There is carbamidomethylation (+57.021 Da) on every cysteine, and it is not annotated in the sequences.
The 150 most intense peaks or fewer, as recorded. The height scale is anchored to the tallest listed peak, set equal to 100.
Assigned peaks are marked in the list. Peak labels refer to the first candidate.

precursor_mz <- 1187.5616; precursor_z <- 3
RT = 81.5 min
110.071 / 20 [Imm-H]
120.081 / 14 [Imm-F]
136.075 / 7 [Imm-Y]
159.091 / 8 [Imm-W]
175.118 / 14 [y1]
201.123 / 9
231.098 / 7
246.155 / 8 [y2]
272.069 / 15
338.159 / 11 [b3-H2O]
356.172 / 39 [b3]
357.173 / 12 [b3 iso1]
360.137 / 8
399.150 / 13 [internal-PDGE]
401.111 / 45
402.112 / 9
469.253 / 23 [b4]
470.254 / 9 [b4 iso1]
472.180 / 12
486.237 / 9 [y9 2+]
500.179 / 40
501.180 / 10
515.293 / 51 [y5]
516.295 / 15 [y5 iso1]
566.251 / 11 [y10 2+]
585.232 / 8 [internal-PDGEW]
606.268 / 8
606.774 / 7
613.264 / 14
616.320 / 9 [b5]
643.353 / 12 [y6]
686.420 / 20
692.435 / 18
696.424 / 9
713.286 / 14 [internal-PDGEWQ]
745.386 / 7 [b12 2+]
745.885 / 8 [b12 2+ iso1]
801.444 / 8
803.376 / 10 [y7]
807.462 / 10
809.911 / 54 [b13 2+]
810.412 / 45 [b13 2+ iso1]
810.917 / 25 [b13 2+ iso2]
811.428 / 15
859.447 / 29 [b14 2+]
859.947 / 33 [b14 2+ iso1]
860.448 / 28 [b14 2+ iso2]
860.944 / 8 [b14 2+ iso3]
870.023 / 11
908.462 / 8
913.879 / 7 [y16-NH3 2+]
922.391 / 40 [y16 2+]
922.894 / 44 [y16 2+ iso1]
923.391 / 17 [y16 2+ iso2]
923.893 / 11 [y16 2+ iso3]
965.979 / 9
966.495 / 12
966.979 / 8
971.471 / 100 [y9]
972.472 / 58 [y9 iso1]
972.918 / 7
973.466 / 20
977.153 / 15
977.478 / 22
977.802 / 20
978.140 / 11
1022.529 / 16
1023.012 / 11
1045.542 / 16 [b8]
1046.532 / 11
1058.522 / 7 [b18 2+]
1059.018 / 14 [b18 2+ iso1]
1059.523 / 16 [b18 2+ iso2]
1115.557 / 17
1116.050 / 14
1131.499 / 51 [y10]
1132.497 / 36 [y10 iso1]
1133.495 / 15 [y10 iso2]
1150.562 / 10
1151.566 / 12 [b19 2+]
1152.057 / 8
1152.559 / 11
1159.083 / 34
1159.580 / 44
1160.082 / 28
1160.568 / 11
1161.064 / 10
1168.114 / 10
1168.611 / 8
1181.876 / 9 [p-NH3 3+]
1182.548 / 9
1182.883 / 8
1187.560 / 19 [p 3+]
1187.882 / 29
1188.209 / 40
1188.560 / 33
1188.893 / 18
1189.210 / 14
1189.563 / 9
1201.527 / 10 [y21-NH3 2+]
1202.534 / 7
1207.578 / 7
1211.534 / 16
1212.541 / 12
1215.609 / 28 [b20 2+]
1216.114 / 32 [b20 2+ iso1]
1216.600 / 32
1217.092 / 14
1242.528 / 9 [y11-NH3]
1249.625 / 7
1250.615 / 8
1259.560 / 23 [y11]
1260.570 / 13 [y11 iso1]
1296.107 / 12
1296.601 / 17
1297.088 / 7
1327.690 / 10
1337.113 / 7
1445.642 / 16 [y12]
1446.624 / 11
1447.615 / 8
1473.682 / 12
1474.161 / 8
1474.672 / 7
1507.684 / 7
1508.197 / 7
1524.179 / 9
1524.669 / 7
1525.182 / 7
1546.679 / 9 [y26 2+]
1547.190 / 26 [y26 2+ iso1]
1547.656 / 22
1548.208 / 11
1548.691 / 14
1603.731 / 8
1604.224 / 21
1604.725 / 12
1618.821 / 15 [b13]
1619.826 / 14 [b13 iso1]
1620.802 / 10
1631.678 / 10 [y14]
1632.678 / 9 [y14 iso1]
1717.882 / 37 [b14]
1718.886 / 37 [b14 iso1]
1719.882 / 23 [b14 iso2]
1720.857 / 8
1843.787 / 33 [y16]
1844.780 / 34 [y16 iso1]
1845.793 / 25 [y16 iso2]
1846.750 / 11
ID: AFHLFCLRPALYEVPDGEWQCPACQPATAR
How sure: 99%
Also possible: none close
Modified residues: only the fixed ones
Monoisotopic mass: 3559.6588 Da
Matched intensity: 55%
Bond coverage: 17 of 29
Protein: Tyrosine-protein kinase BAZ1B (BAZ1B, Q9UIG0)
Residues: 1208-1237
Neutral mass: 3559.663 Da

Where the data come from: Species sampled: Homo sapiens. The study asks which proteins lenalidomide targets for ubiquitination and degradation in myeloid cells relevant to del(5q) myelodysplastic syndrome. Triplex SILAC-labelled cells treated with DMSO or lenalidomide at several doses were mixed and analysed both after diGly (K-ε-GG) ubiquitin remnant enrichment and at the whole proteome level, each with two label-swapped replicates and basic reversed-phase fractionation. Recorded for this sample: extract: whole proteome; method: triplex SILAC (light/medium/heavy), basic reversed-phase fractionation, Q Exactive; silac mix: light lenalidomide 1 uM, medium lenalidomide 10 uM, heavy DMSO; fraction: 07. The proteins were cleaved with trypsin. For these spectra the fragmentation method was HCD.